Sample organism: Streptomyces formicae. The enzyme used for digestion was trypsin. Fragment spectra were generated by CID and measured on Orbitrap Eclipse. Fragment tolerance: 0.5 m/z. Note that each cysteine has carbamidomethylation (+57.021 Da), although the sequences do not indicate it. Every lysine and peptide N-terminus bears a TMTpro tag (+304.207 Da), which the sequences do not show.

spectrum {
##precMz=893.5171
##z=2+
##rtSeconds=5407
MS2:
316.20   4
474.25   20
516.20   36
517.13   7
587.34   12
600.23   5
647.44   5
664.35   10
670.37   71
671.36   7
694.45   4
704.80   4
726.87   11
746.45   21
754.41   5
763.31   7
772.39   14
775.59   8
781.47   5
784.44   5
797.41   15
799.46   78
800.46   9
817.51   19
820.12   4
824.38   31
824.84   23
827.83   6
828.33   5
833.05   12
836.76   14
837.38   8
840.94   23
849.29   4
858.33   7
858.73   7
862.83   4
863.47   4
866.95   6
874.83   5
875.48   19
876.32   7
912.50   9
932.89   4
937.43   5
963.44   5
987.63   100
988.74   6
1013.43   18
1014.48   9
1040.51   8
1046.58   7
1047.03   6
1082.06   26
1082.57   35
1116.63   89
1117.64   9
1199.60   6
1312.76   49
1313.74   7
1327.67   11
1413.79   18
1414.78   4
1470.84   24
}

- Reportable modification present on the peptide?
  None.

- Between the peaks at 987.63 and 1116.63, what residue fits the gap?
  Observed difference: 129.00. Matching residue: glutamate (E). Residue mass: 129.04.

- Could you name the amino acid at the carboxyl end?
  It is serine (S).

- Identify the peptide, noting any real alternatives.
  TGALVAAVEPVTGPLS (0.99)

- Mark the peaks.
  316.20,y(3)
474.25,y(5)
670.37,y(7)
799.46,y(8)
1040.51,y(11)
647.44,b(4)
746.45,b(5)
817.51,b(6)
987.63,b(8)
1116.63,b(9)
1312.76,b(11)
1413.79,b(12)
1470.84,b(13)
781.47,y(8)-H2O
516.20,b(3)-H2O
517.13,b(3)-H2O isotope
671.36,y(7) isotope
800.46,y(8) isotope
988.74,b(8) isotope
1117.64,b(9) isotope
1313.74,b(11) isotope
1414.78,b(12) isotope

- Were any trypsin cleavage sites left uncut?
  None present.